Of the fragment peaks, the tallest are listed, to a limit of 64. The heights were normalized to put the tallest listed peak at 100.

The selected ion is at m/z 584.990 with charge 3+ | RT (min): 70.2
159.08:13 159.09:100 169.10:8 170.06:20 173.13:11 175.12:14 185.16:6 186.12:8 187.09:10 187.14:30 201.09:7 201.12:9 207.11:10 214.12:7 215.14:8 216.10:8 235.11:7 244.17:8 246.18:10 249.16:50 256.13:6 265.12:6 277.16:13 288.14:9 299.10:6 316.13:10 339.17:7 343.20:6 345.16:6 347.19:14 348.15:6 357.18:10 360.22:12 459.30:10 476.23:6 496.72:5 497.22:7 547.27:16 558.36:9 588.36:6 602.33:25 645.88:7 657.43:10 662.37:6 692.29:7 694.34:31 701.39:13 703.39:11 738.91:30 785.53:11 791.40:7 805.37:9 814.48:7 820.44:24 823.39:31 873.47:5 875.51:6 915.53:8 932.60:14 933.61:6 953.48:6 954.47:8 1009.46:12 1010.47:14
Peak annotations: y2+ at 246.18 | a2+ at 249.16 | b2+ at 277.16 | y3-NH3+ at 343.20 | y3+ at 360.22 | y4+ at 459.30 | y5+ at 558.36 | y10++ at 588.36 | y11++ at 645.88 | y6+ at 657.43 | y12++ at 703.39 | y13++ at 738.91 | y7+ at 785.53 | y14++ at 820.44 | y8+ at 932.60
Ranking:
  IYADDDKFKVVVNVK (confidence 0.99)
Formula: C81H129N19O24; Calculated mass: 1751.9458 Da; Cleavages seen: 12 of 14; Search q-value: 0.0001; Organism: Bombyx mori; Stretches of unproven order: D6-K7, V14-K15
Looks chimeric with: SAWEFAEAEK (2+), giving b2+ at 159.08 | b3+ at 345.16 | y3+ at 347.19 | y5+ at 547.27 | y6+ at 694.34 | y7+ at 823.39 | y8+ at 1009.46

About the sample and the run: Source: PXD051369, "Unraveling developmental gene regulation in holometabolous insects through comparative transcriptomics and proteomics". Species of origin: Bombyx mori. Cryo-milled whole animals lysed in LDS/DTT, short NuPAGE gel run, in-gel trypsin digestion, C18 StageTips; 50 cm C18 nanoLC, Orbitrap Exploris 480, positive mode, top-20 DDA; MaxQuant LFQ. Conditions of this sample: material: whole animal; time: egg, freshly laid (white); stage: egg. Digest: trypsin. Fragment spectra were generated by HCD and measured on Orbitrap Exploris 480.